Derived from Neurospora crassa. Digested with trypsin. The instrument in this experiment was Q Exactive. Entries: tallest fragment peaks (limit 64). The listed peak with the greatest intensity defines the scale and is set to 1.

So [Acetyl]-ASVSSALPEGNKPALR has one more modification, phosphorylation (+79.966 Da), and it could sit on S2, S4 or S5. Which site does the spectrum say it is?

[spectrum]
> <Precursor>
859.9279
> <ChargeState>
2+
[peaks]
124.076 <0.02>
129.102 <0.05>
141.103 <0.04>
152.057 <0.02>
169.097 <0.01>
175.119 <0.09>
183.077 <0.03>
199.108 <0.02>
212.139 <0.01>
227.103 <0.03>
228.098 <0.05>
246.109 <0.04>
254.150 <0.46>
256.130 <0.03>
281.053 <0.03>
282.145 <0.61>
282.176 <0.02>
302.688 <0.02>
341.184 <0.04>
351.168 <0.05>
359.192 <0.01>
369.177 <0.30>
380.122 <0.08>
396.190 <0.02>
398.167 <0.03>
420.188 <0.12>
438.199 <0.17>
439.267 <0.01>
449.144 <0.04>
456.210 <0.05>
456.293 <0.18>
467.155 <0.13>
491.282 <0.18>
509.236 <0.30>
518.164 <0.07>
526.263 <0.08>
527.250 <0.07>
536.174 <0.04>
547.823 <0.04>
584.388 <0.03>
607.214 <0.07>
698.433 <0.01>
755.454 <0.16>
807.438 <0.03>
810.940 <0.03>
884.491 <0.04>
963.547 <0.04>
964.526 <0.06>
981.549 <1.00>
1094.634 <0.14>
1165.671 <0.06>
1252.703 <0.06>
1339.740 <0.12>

The fragment evidence, b(2) at 281.053, b(3) at 380.122 and y(13) at 1339.740, agrees with S2 but not with S4. The site that agrees with b(3) at 380.122, b(4) at 467.155 and y(13) at 1339.740 is S2 and not S5. The site is S2, that is, [Acetyl]-AS[Phospho]VSSALPEGNKPALR.

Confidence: secure
Marked peaks: 141.10 PA-CO internal | 169.10 PA internal | 175.12 y(1) | 183.08 b(2)-H3PO4 | 199.11 PE-CO internal | 227.10 PE internal | 228.10 SSA-H2O internal | 246.11 SSA internal | 281.05 b(2) | 282.15 b(3)-H3PO4 | 359.19 SSAL internal | 369.18 b(4)-H3PO4 | 380.12 b(3) | 398.17 PEGN internal | 439.27 y(4)-NH3 | 449.14 b(4)-H2O | 456.21 b(5)-H3PO4 | 456.29 y(4) | 467.16 b(4) | 491.28 y(9)^2 | 526.26 PEGNK internal | 527.25 b(6)-H3PO4 | 536.17 b(5)-H2O | 547.82 y(10)^2 | 584.39 y(5) | 607.21 b(6)-H2O | 698.43 y(6) | 755.45 y(7) | 810.94 parent-H3PO4^2 | 884.49 y(8) | 963.55 y(9)-H2O | 964.53 y(9)-NH3 | 981.55 y(9) | 1094.63 y(10) | 1165.67 y(11) | 1252.70 y(12) | 1339.74 y(13)